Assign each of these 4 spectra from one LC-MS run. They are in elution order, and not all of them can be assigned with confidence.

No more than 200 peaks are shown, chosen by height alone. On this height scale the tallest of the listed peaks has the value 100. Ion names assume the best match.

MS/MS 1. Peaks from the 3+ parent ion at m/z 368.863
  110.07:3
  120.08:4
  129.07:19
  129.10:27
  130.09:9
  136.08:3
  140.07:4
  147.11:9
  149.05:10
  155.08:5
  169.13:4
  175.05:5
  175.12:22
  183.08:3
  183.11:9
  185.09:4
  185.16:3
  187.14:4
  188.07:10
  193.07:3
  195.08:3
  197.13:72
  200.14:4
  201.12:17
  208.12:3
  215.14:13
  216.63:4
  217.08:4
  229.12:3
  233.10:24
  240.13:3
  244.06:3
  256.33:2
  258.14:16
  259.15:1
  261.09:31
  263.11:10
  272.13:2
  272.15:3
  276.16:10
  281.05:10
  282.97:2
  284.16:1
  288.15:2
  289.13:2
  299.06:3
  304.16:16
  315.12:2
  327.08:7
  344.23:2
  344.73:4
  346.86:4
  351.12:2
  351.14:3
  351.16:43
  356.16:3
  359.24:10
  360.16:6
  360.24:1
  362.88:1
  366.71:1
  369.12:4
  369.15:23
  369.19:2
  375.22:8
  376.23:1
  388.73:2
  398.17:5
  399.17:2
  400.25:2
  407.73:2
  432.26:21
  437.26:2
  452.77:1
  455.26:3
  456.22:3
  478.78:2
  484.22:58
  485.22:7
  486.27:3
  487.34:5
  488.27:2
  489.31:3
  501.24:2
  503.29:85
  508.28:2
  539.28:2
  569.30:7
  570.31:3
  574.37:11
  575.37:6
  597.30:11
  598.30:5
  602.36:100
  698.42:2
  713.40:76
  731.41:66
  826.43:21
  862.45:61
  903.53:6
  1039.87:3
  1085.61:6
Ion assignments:
y1 +R	175.12
y2 +E	304.16
y3 +K	432.26
y3++	216.63
y4 +A	503.29
y5 +V	602.36
y6 +E	731.41
y7 +M	862.45
y7+++	288.15
y8++ +I	488.27
y3-NH3++	208.12
y4-NH3	486.27
y6-H2O	713.40
b3-H2O	356.16
a2	215.14
int. AK	200.14
int. EV-CO	201.12
int. EV	229.12
int. ME-CO	233.10
int. KE-H2O	240.13
int. KE	258.14
int. ME	261.09
int. MEV	360.16
int. KE isotope	259.15
Ranked matches: {"EIMEVAKER": 0.99}

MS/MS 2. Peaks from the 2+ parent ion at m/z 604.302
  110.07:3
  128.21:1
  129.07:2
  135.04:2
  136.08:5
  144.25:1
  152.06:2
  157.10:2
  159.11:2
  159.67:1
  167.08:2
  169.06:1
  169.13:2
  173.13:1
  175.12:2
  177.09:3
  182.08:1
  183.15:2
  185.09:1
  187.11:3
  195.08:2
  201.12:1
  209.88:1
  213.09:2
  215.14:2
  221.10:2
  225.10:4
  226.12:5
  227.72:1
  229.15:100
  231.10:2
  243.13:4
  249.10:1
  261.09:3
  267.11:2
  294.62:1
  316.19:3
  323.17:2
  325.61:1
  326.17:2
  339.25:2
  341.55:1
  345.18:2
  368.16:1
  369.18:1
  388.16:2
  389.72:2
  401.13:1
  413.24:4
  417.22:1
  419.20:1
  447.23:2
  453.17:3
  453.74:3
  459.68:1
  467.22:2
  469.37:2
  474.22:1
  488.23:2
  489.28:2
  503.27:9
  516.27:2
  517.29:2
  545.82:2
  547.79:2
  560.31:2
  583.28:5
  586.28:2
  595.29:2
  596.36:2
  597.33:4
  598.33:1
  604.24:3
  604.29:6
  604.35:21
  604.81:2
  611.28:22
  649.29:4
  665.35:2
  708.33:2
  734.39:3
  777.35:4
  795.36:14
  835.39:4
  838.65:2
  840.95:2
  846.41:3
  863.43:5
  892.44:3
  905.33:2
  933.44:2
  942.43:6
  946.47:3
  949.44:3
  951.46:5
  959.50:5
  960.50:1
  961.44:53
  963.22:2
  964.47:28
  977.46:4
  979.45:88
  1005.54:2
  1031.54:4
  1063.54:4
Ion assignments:
y2 +PL	229.15
y3 +S	316.19
y4 +P	413.24
y6 +PS	597.33
y7 +H	734.39
y8 +E	863.43
y9 +T	964.47
y10 +V	1063.54
b4	345.18
b5 +E	474.22
b6 +H	611.28
b7 +P	708.33
b8 +S	795.36
b10 +PS	979.45
y9-H2O	946.47
b3-H2O	226.12
b8-H2O	777.35
b10-H2O	961.44
a6	583.28
a10	951.46
precursor-H2O++	595.29
int. PS-CO	157.10
int. SV-CO	159.11
int. PS-H2O	167.08
int. VT-CO	173.13
int. PS	185.09
int. SV	187.11
int. VT	201.12
int. TE-H2O	213.09
int. TE	231.10
int. EH-H2O	249.10
int. EH	267.11
int. TEH	368.16
int. PSPS	369.18
int. HPSP	419.20
int. VTEH	467.22
imm H	110.07
y6 isotope	598.33
Ranked matches: {"GSVTEHPSPSPL": 0.99}

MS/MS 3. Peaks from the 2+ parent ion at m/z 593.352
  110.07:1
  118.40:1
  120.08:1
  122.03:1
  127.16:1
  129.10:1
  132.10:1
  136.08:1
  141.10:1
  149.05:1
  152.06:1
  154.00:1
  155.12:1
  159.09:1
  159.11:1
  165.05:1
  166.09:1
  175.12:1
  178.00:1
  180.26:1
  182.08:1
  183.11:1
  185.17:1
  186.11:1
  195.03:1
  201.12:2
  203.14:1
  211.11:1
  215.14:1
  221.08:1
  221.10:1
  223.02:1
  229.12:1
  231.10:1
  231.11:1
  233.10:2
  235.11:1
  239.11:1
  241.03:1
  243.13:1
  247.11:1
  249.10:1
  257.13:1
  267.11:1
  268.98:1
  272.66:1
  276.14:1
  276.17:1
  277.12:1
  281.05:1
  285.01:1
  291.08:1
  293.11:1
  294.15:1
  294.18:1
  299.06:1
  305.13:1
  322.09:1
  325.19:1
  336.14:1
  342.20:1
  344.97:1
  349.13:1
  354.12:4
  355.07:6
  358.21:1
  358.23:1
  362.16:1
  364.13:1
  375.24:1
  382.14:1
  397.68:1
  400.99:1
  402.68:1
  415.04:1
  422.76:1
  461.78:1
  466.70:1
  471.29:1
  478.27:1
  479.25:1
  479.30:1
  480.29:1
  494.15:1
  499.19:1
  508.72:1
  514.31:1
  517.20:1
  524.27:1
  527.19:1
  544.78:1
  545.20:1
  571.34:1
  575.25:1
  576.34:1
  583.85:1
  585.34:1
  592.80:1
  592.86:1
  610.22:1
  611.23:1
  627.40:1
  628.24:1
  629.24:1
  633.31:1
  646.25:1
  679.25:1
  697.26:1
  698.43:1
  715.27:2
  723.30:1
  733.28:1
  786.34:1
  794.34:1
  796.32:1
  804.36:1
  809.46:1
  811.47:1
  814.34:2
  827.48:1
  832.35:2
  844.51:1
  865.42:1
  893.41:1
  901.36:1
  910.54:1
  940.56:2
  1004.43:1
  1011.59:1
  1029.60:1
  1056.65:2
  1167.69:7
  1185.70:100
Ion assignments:
y1 +R	175.12
y2 +T	276.17
y3 +V	375.24
y6++ +AIR	358.23
y7 +E	844.51
y7++	422.76
y8++ +L	479.30
y9 +V	1056.65
b2 +EV	229.12
b3 +L	342.20
b7	811.47
b8 +V	910.54
b9 +T	1011.59
y3-NH3	358.21
y4-NH3	514.31
y5-NH3	627.40
y6-NH3	698.43
y7-NH3	827.48
y8-NH3	940.56
b2-H2O	211.11
b5-H2O	524.27
a2	201.12
precursor	1185.70
Ranked matches: {"EVLEAIRVTR": 0.60}

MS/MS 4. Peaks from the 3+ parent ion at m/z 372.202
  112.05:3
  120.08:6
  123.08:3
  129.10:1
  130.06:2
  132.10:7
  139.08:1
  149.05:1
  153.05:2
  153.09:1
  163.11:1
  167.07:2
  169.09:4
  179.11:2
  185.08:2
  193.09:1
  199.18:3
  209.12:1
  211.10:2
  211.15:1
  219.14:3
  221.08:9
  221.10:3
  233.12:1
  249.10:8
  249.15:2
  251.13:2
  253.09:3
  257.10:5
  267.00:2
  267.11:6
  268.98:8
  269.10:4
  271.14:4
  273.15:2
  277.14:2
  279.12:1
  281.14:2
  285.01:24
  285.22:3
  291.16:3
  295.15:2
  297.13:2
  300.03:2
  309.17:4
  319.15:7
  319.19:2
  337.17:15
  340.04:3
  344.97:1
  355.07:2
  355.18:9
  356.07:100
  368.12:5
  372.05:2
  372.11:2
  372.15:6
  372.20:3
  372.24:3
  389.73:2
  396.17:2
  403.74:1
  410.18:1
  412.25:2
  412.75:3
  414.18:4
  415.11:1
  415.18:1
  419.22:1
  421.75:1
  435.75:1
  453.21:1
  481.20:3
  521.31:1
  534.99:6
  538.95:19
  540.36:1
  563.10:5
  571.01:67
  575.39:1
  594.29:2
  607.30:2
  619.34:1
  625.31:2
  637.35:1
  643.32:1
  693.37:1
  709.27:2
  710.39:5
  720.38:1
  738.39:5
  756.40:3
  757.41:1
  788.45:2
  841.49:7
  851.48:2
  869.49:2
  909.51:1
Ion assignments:
y1 +I	132.10
y4 +KNF	521.31
b2 +DH	253.09
b3 +D	368.12
b4 +L	481.20
b5 +L	594.29
a4	453.21
precursor+++	372.20
imm F	120.08
Ranked matches: {"DHDLLKNFI": 0.90}

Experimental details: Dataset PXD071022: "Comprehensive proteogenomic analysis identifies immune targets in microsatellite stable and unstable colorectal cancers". Taxonomy: Homo sapiens. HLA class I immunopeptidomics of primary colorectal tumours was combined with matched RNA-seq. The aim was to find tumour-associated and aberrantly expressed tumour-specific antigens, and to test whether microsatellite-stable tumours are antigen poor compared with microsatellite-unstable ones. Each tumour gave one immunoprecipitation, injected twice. Sample details: material: primary tumor tissue (colon); clinical group: colorectal adenocarcinoma; extract: HLA class I peptides (W6/32 immunoprecipitation). The peptides under study were measured in the absence of a protease digestion step. Mass spectrometer used: Orbitrap Ascend.